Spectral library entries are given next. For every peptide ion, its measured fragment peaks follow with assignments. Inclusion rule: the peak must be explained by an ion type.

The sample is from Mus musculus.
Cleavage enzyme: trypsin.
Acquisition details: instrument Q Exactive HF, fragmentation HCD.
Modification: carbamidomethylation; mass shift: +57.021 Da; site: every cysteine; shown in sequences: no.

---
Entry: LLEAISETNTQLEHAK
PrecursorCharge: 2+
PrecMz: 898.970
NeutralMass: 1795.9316
masses: [129.102, 130.086, 147.112, 157.133, 185.128, 199.179, 201.086, 201.122, 209.103, 215.138, 227.174, 243.132, 314.170, 355.206, 356.215, 399.255, 427.253, 484.251, 1041.523, 1170.555, 1240.580, 1257.598, 1370.675, 1441.717]
heights: [51, 21, 33, 8, 8, 81, 25, 10, 8, 11, 100, 12, 55, 39, 49, 10, 75, 10, 31, 31, 10, 99, 25, 7]
annotation: ["y1-H2O", "y1-NH3", "y1", "internal-AI-CO", "internal-AI", "a2", "internal-EA", "y2-NH3", "internal-HA", "internal-LE-CO", "b2", "internal-LE", "internal-LEA", "y3", "b3", "a4", "b4", "y4", "y9", "y10", "y11-NH3", "y11", "y12", "y13"]
Confidence in the match: 99%

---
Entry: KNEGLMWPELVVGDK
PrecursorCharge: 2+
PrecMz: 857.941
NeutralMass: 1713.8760
masses: [129.102, 130.086, 147.112, 159.091, 226.118, 319.160, 340.187, 342.203, 418.228, 439.253, 517.297, 630.381, 673.334, 1042.556, 1173.587]
heights: [100, 28, 58, 17, 27, 51, 26, 18, 62, 20, 18, 19, 19, 41, 35]
annotation: ["y1-H2O", "y1-NH3", "y1", "imm W", "b2-NH3", "y3", "internal-PEL", "internal-ELV", "y4", "internal-PELV", "y5", "y6", "b6", "y9", "y10"]
Confidence in the match: 99%

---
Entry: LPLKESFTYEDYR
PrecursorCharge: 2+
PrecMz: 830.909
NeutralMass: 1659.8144
masses: [175.119, 183.149, 211.143, 338.180, 1080.463, 1209.505, 1337.581, 1450.661]
heights: [38, 35, 52, 100, 37, 45, 23, 20]
annotation: ["y1", "a2", "b2", "y2", "y8", "y9", "y10", "y11"]
Confidence in the match: 99%

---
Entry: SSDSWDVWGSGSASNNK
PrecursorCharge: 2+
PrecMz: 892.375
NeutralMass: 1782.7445
masses: [129.102, 147.111, 157.060, 159.091, 175.071, 203.065, 246.123, 261.155, 272.086, 274.117, 290.097, 302.113, 359.118, 375.199, 377.128, 389.142, 462.229, 504.173, 533.264, 545.198, 660.225, 677.322, 678.226, 759.284, 764.356, 804.342, 821.369, 989.440, 990.428, 1007.448, 1106.518, 1221.541]
heights: [23, 9, 10, 39, 15, 16, 9, 11, 18, 13, 20, 13, 13, 17, 25, 23, 31, 11, 16, 14, 13, 20, 16, 18, 22, 10, 93, 9, 12, 100, 24, 31]
annotation: ["y1-H2O", "y1", "b2-H2O", "imm W", "b2", "internal-SD", "internal-SW-CO", "y2", "b3-H2O", "internal-SW", "b3", "internal-WD", "b4-H2O", "y3", "b4", "internal-DSW", "y4", "internal-DSWD", "y5", "b5-H2O", "b6-H2O", "y7", "b6", "b7-H2O", "y8", "y9-NH3", "y9", "y10-H2O", "y10-NH3", "y10", "y11", "y12"]
Confidence in the match: 99%